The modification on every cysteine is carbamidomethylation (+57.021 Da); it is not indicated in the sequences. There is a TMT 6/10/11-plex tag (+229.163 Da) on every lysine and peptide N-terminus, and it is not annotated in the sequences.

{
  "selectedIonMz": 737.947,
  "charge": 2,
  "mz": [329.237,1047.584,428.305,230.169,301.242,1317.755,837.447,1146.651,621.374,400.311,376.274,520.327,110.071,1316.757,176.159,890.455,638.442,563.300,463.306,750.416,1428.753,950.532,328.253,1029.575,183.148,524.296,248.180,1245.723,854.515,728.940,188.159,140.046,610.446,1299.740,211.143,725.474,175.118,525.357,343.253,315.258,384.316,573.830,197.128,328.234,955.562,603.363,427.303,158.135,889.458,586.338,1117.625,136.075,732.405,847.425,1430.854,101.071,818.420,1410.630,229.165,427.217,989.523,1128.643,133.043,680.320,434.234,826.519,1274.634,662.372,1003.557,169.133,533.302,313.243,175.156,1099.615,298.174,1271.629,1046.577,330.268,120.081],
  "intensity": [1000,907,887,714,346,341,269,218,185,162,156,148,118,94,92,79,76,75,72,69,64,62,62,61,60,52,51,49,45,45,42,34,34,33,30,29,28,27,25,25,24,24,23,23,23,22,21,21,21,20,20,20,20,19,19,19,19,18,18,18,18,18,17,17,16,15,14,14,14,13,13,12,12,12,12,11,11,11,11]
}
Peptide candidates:
1. VVPISETGSK, near certain, 99%
PTMs: only the fixed ones
Bond coverage: 9 of 9
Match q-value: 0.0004
Stretches of unproven order: none
Peak assignments: b1 = 329.237, y8 = 1047.584, b2 = 428.305, cleaved tag = 230.169, a1 = 301.242, y6 = 837.447, y9 = 1146.651, y4 = 621.374, a2 = 400.311, y1 = 376.274, y3 = 520.327, b4 = 638.442, y2 = 463.306, y5 = 750.416, y7 = 950.532, y8-H2O = 1029.575, internal PI-CO = 183.148, y8(2+) = 524.296, b6 = 854.515, prec-H2O(2+) = 728.940, a4 = 610.446, internal PI = 211.143, b5 = 725.474, b3 = 525.357, y9(2+) = 573.830, internal VP = 197.128, b7 = 955.562, y4-H2O = 603.363, y5-H2O = 732.405, internal PISE = 427.217, y9-H2O = 1128.643, a6 = 826.519, internal VP-CO = 169.133, b9 = 1099.615, internal PIS = 298.174

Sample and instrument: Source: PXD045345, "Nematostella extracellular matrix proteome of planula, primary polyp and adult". Sampled organism(s): Nematostella vectensis. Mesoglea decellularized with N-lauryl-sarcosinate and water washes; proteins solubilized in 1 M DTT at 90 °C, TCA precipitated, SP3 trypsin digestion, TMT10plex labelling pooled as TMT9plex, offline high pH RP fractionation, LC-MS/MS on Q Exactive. Conditions of this sample: material: decellularized mesoglea (extracellular matrix). The proteins underwent trypsin digestion. Instrument for these spectra: Q Exactive.